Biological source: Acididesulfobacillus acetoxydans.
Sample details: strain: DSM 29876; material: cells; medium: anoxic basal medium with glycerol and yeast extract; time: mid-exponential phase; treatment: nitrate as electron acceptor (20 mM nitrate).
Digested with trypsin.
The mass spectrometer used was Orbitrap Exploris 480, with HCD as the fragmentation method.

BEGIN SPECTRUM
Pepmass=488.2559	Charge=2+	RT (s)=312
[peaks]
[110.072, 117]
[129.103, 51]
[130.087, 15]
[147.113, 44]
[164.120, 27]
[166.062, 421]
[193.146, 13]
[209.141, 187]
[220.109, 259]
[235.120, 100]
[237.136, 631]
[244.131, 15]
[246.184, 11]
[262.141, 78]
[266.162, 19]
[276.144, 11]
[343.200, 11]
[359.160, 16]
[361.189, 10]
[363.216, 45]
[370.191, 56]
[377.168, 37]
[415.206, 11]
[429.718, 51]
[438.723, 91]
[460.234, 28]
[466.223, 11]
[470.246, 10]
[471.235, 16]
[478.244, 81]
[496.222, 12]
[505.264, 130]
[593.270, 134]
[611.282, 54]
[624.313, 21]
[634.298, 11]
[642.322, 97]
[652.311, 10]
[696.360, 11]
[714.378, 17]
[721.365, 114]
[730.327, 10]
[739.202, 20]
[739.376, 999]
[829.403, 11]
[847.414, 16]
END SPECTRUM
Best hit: VHPHKDDK (confidence 0.99)
Theoretical neutral mass: 974.4934 Da; Explained intensity: 77%; Backbone bonds with an ion: 7 of 7; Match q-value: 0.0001; Protein's organism: Acididesulfobacillus acetoxydans; Observed mass: 974.497 Da
Explained peaks:
- 739.376: y6+
- 237.136: b2+
- 209.141: a2+
- 593.270: internal PHKDD
- 505.264: y4+
- 110.072: imm(H)
- 721.365: y6-H2O+
- 235.120: internal HP
- 642.322: y5+
- 438.723: y7++
- 478.244: internal PHKD
- 262.141: y2+
- 370.191: y6++
- 429.718: y7-H2O++
- 129.103: y1-H2O+
- 363.216: internal PHK
- 147.113: y1+
- 377.168: y3+
- 624.313: y5-H2O+
- 266.162: internal HK
- 714.378: b6+
- 359.160: y3-H2O+
- 130.087: y1-NH3+
- 244.131: y2-H2O+
- 829.403: b7+
- 696.360: b6-H2O+
- 415.206: b7++
- 361.189: y6-H2O++